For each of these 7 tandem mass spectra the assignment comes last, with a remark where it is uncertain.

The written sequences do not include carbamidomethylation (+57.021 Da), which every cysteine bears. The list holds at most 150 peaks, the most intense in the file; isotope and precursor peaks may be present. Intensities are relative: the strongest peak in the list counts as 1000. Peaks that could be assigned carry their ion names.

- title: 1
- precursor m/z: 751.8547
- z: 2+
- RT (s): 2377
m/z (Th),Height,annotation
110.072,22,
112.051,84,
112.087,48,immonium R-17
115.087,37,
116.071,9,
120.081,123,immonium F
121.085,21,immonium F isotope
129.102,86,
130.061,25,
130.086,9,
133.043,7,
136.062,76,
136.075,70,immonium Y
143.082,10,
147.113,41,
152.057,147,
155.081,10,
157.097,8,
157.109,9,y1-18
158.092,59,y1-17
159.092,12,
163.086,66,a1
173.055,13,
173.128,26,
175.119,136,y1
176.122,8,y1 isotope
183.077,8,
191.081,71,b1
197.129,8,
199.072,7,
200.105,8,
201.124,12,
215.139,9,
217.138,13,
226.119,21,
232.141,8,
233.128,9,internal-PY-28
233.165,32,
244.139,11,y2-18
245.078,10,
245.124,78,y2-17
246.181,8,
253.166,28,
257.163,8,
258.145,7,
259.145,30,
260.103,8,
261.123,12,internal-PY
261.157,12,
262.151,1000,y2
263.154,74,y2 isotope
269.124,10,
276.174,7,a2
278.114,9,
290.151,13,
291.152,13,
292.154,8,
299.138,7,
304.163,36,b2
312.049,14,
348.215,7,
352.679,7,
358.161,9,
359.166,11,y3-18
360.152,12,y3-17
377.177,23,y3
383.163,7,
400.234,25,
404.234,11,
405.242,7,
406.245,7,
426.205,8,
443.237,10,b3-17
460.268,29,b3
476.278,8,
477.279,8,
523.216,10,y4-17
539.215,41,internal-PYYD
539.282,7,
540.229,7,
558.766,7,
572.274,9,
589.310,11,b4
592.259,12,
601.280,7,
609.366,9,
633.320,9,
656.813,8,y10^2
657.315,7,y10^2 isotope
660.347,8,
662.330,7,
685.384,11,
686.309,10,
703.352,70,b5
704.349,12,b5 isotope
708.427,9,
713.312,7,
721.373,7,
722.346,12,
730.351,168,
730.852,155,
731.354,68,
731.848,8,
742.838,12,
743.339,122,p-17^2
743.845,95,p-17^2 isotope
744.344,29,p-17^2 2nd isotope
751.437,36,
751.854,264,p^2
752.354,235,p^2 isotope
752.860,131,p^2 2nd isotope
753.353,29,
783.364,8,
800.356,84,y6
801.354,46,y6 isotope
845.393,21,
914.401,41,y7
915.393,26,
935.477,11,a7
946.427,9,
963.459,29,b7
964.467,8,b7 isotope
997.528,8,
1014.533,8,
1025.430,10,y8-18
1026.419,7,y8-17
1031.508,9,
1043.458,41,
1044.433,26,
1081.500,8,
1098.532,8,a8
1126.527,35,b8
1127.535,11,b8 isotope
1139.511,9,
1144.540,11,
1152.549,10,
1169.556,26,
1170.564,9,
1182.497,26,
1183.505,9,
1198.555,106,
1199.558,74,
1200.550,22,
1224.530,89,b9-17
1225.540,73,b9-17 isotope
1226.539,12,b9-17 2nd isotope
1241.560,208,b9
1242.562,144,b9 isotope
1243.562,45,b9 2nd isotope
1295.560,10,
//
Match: (carb)-FLRENPYYDSR [99%]

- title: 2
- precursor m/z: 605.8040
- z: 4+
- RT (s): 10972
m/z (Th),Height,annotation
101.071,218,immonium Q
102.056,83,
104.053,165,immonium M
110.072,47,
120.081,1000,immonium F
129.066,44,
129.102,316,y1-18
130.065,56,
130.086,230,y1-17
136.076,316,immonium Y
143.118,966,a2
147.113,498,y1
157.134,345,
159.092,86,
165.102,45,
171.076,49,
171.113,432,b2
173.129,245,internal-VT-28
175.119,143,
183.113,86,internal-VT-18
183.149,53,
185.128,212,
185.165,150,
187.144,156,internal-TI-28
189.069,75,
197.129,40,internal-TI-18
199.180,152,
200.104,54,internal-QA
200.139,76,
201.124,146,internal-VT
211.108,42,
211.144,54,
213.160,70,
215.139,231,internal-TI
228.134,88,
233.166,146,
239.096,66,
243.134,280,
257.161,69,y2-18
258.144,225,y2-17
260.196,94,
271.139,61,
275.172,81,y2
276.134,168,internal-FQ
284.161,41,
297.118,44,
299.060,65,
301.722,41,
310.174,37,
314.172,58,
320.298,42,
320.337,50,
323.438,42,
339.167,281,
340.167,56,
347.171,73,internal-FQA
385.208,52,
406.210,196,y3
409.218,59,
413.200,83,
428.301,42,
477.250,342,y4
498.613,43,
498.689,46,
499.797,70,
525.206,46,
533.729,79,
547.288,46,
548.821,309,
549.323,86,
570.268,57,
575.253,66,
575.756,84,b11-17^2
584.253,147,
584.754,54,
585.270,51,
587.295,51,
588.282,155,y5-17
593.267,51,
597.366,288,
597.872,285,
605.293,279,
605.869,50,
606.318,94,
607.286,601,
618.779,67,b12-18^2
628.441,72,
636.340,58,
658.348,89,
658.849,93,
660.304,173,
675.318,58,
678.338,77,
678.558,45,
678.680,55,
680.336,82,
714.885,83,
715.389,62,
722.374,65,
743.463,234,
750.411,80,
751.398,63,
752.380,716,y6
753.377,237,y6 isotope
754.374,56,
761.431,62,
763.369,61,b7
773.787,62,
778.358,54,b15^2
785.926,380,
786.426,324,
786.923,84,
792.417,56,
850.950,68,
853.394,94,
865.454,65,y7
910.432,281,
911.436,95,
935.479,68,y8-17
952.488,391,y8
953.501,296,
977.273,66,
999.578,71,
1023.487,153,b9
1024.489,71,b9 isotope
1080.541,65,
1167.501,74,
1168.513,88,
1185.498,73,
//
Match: AVTGYRDPYSGSTISLFQAMQK [90%]

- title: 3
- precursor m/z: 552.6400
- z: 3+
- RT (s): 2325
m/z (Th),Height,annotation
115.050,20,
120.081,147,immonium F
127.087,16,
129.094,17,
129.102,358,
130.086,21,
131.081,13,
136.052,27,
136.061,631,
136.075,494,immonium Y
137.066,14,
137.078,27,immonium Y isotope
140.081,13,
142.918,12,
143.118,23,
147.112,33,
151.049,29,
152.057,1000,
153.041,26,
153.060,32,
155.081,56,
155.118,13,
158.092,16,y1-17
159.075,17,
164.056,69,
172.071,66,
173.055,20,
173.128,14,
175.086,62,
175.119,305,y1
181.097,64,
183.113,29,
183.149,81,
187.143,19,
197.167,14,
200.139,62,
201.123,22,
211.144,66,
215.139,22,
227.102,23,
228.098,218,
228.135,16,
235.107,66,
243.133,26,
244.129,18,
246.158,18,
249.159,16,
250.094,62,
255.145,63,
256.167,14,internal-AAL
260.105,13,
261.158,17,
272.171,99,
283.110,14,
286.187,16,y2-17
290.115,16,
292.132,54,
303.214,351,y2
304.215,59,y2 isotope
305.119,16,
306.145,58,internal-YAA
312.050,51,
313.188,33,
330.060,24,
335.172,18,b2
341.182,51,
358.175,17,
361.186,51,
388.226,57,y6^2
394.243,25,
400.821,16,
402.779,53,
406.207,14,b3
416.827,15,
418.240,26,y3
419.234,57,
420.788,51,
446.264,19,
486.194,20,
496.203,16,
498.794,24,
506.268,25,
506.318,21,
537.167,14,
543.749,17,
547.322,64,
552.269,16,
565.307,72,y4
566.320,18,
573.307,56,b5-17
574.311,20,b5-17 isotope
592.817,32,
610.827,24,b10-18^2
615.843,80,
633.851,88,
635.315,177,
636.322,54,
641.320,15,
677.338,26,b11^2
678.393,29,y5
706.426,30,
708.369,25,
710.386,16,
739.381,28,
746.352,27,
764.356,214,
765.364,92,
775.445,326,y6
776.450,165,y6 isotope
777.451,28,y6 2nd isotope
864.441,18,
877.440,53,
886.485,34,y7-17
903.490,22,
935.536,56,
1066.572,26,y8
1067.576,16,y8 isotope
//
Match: (carb)-KYAALYQPLFDKR [90%]

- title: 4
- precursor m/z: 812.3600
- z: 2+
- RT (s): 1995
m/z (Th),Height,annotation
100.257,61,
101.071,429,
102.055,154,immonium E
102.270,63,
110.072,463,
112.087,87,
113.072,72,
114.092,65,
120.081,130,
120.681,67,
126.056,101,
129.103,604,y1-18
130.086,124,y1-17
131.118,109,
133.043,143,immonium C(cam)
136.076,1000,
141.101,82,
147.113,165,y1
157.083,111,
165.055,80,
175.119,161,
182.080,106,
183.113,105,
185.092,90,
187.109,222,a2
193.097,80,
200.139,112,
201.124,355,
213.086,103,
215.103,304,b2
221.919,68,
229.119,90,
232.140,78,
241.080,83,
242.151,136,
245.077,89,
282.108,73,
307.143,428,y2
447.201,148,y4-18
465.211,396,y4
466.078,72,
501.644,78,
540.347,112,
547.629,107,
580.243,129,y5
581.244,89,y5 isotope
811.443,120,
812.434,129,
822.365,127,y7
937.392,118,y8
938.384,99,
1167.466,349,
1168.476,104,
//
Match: VDIQ(deam)TEDLEDGTCK [55%] or VDIQTEDLEDGTCK picked at isotope +1 [45%]
A deamidated peptide is hard to tell from a heavier isotope of the unmodified one.

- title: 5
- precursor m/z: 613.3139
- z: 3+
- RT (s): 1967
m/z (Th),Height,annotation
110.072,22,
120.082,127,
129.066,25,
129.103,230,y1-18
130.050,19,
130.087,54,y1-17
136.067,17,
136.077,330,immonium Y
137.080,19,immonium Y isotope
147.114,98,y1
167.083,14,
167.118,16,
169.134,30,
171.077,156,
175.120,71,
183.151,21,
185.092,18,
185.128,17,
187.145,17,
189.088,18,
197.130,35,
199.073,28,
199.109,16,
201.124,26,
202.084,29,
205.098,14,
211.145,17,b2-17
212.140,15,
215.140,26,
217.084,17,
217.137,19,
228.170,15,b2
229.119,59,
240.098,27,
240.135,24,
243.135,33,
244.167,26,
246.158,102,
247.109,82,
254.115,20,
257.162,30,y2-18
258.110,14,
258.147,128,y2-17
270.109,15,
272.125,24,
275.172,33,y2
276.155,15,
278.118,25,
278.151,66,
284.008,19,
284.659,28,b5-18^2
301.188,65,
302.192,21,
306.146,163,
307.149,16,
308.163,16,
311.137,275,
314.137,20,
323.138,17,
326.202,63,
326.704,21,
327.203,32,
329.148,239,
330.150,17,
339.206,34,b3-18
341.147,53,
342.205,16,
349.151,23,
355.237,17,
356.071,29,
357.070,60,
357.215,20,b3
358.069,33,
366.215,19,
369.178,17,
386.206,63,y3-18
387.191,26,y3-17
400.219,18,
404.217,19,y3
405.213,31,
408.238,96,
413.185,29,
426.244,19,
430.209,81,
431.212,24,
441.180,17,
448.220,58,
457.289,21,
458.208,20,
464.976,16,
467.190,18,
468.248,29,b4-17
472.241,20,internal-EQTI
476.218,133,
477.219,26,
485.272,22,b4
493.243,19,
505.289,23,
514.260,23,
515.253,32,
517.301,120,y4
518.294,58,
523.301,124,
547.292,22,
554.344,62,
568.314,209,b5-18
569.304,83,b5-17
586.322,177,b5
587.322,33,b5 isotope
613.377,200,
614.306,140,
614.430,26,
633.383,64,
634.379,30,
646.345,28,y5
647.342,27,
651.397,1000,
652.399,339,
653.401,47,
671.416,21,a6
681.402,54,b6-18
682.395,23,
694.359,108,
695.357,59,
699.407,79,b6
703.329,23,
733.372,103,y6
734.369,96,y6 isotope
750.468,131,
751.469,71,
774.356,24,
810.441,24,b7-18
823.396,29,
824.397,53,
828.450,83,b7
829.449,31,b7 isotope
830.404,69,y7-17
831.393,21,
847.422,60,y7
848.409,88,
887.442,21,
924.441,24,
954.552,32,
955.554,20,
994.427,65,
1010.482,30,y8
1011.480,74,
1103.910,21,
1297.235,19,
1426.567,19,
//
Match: KVEQTIQ(deam)YNSELEQK [98%]

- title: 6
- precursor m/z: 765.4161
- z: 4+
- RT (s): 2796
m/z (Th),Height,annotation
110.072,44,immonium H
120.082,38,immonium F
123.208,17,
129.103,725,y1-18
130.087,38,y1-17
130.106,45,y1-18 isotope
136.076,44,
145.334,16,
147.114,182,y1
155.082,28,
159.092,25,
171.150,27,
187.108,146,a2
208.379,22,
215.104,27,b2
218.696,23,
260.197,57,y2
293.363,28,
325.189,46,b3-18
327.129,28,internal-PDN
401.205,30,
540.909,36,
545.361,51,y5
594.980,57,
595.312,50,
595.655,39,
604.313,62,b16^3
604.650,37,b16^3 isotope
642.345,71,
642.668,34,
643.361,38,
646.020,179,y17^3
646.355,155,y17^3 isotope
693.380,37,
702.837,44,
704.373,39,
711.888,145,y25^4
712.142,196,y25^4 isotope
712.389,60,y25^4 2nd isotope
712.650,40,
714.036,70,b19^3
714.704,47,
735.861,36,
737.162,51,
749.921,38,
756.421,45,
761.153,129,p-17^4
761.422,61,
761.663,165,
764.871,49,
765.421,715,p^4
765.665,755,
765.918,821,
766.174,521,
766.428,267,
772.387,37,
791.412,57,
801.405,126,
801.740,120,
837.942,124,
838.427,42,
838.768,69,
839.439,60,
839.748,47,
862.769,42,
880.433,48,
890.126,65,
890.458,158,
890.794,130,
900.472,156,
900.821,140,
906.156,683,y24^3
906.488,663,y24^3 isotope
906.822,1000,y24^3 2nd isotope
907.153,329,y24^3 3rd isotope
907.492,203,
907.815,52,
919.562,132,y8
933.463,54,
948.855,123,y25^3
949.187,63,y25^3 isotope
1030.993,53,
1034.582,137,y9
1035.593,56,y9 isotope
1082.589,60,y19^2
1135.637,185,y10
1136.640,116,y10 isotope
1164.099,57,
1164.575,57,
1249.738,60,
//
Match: DVKPDNILLDERGHAHLTDFNIATIIK [90%]

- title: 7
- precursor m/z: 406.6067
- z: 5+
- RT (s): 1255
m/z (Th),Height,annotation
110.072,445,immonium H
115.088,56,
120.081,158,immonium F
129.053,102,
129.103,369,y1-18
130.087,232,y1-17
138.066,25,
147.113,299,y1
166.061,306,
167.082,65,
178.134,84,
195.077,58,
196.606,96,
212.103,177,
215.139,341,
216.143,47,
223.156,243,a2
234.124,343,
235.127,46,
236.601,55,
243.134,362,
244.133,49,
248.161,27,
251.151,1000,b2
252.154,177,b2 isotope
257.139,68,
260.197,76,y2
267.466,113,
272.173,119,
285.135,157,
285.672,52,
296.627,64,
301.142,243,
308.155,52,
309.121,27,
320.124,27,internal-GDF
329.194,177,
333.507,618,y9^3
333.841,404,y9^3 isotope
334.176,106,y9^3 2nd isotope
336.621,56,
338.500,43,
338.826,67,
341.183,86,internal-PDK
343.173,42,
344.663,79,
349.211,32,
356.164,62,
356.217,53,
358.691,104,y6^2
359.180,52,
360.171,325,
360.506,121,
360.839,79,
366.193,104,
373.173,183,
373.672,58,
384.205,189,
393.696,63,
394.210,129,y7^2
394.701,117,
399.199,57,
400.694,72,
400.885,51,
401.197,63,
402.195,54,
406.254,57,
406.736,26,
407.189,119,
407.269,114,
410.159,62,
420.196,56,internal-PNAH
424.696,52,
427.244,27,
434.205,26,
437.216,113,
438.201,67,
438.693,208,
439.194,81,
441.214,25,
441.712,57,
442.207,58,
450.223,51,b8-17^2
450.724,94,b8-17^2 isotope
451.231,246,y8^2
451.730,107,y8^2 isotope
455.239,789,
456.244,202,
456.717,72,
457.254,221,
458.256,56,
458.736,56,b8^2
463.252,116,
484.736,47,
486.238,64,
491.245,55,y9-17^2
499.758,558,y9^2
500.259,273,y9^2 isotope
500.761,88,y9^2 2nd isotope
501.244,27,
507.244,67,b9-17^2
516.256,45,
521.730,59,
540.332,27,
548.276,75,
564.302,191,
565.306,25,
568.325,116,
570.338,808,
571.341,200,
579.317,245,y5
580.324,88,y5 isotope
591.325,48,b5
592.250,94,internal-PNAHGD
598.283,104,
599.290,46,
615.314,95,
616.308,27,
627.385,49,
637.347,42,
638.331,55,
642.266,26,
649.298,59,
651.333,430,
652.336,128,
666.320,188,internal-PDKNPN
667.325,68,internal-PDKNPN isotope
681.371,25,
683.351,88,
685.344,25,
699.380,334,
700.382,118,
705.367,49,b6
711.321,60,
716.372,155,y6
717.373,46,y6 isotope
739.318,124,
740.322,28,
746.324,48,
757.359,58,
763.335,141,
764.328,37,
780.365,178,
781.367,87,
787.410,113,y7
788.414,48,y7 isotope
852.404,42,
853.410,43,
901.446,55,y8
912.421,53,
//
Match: LHPDKNPNNPNAHGDFLK picked at isotope +1 [75%] or LHPDKNPNN(deam)PNAHGDFLK [10%]
A deamidated peptide is hard to tell from a heavier isotope of the unmodified one.

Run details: The specimen is from Homo sapiens. The enzyme used for digestion was trypsin. Fragmentation method: HCD.